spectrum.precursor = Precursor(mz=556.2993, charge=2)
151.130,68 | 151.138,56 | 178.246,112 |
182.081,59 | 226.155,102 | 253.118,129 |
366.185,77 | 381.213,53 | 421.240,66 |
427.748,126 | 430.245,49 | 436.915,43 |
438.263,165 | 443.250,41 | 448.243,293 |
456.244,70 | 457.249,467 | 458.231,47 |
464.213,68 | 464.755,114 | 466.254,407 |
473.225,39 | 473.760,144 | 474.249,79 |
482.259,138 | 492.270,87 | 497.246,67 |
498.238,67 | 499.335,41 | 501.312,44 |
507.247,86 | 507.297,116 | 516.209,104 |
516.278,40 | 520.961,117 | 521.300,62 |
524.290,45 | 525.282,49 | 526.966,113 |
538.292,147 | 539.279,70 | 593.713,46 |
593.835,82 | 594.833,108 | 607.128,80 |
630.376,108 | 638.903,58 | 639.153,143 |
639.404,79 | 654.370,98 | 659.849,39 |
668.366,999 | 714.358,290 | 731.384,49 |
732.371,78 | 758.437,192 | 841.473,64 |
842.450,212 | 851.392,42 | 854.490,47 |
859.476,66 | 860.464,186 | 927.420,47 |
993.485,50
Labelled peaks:
253.118 → y2
421.240 → b7-H2O²⁺
430.245 → b7²⁺
464.213 → y4-H2O
464.755 → b8-H2O²⁺
473.760 → b8²⁺
499.335 → b4
630.376 → b5
758.437 → b6
841.473 → b7-H2O
842.450 → b7-NH3
859.476 → b7
Interpretation: KRTLMQTSF
Est. probability: 99%
Other contenders: -
Elemental formula: C48H82N14O14S
Monoisotopic mass: 1110.5856 Da
Explained intensity: 17%
Bond coverage: 5 of 8
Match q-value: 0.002
Taxon: Homo sapiens
Order taken from the database: K1-L4

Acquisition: The sample originates from Homo sapiens. Sample details: material: CD34-enriched hematopoietic progenitor cells from mobilized blood; clinical group: benign (no hematological malignancy); extract: HLA class I peptides (W6/32 immunoaffinity); method: nano-LC-MS/MS, Orbitrap Fusion Lumos, CID, positive. Protease digestion: not performed. These are CID spectra.